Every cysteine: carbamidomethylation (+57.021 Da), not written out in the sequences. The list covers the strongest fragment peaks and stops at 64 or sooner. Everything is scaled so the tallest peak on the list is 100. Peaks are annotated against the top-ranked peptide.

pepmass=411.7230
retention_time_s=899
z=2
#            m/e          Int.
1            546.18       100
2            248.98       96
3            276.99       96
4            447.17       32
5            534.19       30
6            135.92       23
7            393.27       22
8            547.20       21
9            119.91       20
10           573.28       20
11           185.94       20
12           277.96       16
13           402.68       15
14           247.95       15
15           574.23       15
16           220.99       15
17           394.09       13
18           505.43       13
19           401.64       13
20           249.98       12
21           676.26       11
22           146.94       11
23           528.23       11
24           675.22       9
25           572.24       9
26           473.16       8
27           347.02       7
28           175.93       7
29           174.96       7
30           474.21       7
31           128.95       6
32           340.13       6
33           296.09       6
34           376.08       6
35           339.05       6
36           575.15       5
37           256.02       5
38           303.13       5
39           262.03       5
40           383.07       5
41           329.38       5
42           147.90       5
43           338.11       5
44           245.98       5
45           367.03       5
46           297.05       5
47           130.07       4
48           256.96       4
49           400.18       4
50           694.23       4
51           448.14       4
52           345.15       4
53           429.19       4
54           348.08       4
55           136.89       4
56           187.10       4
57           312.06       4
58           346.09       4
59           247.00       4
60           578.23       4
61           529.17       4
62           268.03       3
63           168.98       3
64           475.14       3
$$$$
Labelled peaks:
- y1 +K, 146.94
- y2 +D, 262.03
- y4 +GK, 447.17
- y5 +V, 546.18
- y6 +E, 675.22
- b2 +FE, 276.99
- b3 +V, 376.08
- b6 +GKD, 676.26
- y1-18, 128.95
- y4-18, 429.19
- y5-18, 528.23
- a2, 248.98
- precursor-18^2+, 402.68
- y4 iso1, 448.14
- y5 iso1, 547.20
ID: FEVGKDK
Estimated probability: 0.95
Modified residues: none; Monoisotopic mass: 821.4283 Da; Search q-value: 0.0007; Species: Escherichia coli; Observed mass: 821.431 Da; Order taken from the database: G4-K5

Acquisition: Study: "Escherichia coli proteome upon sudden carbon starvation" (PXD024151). Sample from Escherichia coli. Recorded for this sample: material: cells. For digestion, trypsin was used. Spectra were recorded on LTQ Orbitrap Elite using CID fragmentation. MS2 resolution: low (0.5 m/z tolerance).